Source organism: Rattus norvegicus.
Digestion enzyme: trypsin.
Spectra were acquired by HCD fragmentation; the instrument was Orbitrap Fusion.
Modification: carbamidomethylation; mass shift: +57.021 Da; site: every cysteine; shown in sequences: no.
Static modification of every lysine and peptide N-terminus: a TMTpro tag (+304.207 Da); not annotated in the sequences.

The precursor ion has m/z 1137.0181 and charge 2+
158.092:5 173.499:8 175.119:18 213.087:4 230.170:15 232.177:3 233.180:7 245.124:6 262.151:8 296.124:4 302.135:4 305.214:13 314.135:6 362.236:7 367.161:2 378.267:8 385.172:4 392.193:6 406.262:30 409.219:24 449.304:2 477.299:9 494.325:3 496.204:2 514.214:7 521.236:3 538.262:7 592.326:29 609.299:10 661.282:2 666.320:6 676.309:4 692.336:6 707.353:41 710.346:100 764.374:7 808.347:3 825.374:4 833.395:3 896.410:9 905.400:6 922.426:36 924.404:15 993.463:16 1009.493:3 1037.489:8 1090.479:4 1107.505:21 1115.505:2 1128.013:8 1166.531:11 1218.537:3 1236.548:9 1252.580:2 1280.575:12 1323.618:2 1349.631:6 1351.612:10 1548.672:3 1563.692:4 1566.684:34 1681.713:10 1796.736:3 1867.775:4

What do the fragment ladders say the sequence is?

The precursor at m/z 1137.0181 with charge 2+ has a neutral mass of 2272.022 Da.

Stepping through the y ions from the C-terminus, beginning from water plus a proton (19.018):
y1 175.119: +156.101 = R
y2 262.151: +87.032 = S
y3 409.219: +147.068 = F
y4 538.262: +129.043 = E
y5 609.299: +71.037 = A
y6 710.346: +101.047 = T
y7 825.374: +115.028 = D
y8 922.426: +97.052 = P
y9 993.463: +71.037 = A
y10 1107.505: +114.042 = N
y11 1236.548: +129.043 = E
y12 1349.631: +113.083 = L/I
y14 1566.684: +217.053 = possibly C(+57.02) + G (order not shown)
y15 1681.713: +115.029 = D
y16 1796.736: +115.023 = D
y17 1867.775: +71.039 = A
Beyond the last y ion, up to the whole peptide (MH+): 405.25 = T with the terminal +304.21

Here is the b series, read from the N-terminus and starting from a proton (1.007):
b1 406.262: +405.255 = T with the terminal +304.21
b2 477.299: +71.037 = A
b3 592.326: +115.027 = D
b4 707.353: +115.027 = D
b5 764.374: +57.021 = G
b6 924.404: +160.030 = C(+57.02)
b7 1037.489: +113.085 = L/I
b8 1166.531: +129.042 = E
b9 1280.575: +114.044 = N
b10 1351.612: +71.037 = A
b12 1563.692: +212.080 = possibly D + P (order not shown)

The peptide matched here is TADDGCLENAPDTAEFSR; its mass is calculated as 2272.024 Da. Telling L from I takes more than these masses.

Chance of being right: 0.99
Peak assignments: y(1)-NH3 = 158.092; y(1) = 175.119; internal PD = 213.087; y(2)-NH3 = 245.124; y(2) = 262.151; internal PDT-H2O = 296.124; internal TAE = 302.135; intact tag = 305.214; internal PDT = 314.135; a(1) = 378.267; internal APDT = 385.172; y(3)-NH3 = 392.193; b(1) = 406.262; y(3) = 409.219; a(2) = 449.304; b(2) = 477.299; internal PDTAE = 514.214; y(4)-NH3 = 521.236; y(4) = 538.262; b(3) = 592.326; y(5) = 609.299; internal PDTAEF = 661.282; y(12)-H2O++ = 666.320; y(6)-H2O = 692.336; b(4) = 707.353; y(6) = 710.346; b(5) = 764.374; y(7)-NH3 = 808.347; y(7) = 825.374; a(6) = 896.410; y(8)-NH3 = 905.400; y(8) = 922.426; b(6) = 924.404; y(9) = 993.463; a(7) = 1009.493; b(7) = 1037.489; y(10)-NH3 = 1090.479; y(10) = 1107.505; precursor-H2O++ = 1128.013; b(8) = 1166.531; y(11)-H2O = 1218.537; y(11) = 1236.548; a(9) = 1252.580; b(9) = 1280.575; a(10) = 1323.618; y(12) = 1349.631; b(10) = 1351.612; y(14)-H2O = 1548.672; b(12) = 1563.692; y(14) = 1566.684; y(15) = 1681.713; y(16) = 1796.736; y(17) = 1867.775